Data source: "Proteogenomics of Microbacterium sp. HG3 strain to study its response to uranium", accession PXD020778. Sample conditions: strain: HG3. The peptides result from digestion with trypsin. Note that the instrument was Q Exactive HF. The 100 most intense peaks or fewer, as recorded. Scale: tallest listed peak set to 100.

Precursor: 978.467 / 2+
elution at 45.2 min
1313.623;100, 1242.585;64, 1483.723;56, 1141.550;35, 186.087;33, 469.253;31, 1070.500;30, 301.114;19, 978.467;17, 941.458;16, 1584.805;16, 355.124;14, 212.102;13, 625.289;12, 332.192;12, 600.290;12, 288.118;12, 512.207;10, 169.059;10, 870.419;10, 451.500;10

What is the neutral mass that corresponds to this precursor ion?
Multiplying (m/z − 1.00728) by 2 gives a neutral mass of 1954.919 Da.

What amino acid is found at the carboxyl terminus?
It is lysine (K).

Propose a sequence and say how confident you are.
GQDATGIATAEANGVMHNAK
Probability correct: 99%

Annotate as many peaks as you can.
169.06	b_2-NH3
186.09	b_2
288.12	internal DAT
301.11	b_3
332.19	y_3
355.12	b_4-NH3
469.25	y_4
512.21	b_6-H2O
600.29	y_5
625.29	b_7-H2O
870.42	y_8
941.46	y_9
978.47	precursor^2+
1070.50	y_10
1141.55	y_11
1242.59	y_12
1313.62	y_13
1483.72	y_15

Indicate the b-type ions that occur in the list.
b2 and b3.